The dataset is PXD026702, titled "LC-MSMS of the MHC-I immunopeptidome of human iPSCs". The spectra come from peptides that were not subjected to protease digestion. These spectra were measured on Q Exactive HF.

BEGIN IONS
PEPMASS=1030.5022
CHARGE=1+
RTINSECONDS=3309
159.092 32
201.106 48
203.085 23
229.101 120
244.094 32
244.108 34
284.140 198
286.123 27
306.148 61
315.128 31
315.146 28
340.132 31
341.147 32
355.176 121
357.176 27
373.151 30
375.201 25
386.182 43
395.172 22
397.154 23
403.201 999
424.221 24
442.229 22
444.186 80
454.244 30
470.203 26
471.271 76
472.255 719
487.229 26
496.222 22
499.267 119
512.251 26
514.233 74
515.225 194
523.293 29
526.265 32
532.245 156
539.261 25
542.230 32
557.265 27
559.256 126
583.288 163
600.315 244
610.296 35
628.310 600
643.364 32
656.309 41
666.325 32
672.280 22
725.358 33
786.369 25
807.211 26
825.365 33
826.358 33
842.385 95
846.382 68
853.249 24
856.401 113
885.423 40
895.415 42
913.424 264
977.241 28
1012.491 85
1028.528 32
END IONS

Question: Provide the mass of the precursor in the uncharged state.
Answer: The calculation (m/z − 1.00728) × 1 returns 1029.495 Da.

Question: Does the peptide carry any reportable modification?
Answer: Nope.

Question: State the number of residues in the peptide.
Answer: A total of 10 residues.

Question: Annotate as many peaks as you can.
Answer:
306.15 → y3 +MGV
403.20 → y4 +P
532.25 → y5 +E
846.38 → y8 +AGW
499.27 → b5
628.31 → b6 +E
725.36 → b7 +P
856.40 → b8 +M
913.42 → b9 +G
514.23 → y5-H2O
610.30 → b6-H2O
895.42 → b9-H2O
471.27 → a5
600.32 → a6
1012.49 → p-H2O
201.11 → int. PM-CO
229.10 → int. PM
244.11 → int. GW
286.12 → int. PMG
315.15 → int. AGW
373.15 → int. GWE
444.19 → int. AGWE
470.20 → int. GWEP
159.09 → immonium W

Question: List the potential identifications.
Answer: ALAGWEPMGV
Estimated confidence: 0.99

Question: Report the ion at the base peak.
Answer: That peak, m/z 403.201, is y4: the last 4 residues (PMGV), charge 1+.

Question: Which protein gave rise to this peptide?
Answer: Aldehyde dehydrogenase family 16 member A1 (ALDH16A1, Q8IZ83), residues 159 to 168.